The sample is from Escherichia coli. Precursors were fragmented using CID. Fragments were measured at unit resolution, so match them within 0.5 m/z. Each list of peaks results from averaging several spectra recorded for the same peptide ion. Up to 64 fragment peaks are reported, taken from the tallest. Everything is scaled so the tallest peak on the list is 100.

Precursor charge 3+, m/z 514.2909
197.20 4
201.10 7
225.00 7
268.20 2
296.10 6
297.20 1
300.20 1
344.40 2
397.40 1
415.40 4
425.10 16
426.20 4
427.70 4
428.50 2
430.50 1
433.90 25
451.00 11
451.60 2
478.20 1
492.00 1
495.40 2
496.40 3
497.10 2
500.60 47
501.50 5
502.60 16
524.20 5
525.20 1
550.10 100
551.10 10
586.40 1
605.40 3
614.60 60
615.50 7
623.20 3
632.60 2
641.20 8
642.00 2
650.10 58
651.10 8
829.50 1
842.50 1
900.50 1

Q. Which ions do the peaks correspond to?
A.
b3-H2O	296.10
y6 2+	344.40
y8 2+	415.40
b4-H2O	425.10
b4-H2O iso1	426.20
y13 3+	433.90
y9 2+	451.00
y10 2+	500.60
b5-H2O	524.20
b5-H2O iso1	525.20
y11 2+	550.10
y12-H2O 2+	605.40
y12 2+	614.60
y13 2+	650.10
y8	829.50
y9	900.50

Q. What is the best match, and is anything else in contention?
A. ELAEVVAAATPVKDK, probability 0.99

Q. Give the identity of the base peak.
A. Assignment for m/z 550.10: y11 2+, i.e. the last 11 residues (VVAAATPVKDK), charge 2+.

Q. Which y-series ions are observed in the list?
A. y6, y8, y9, y10, y11, y12 and y13.

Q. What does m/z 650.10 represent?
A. For m/z 650.10, the assignment is y13 2+: the last 13 residues (AEVVAAATPVKDK), charge 2+.

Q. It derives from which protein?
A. Ribosomal RNA small subunit methyltransferase H (rsmH, P60390), residues 182 to 196.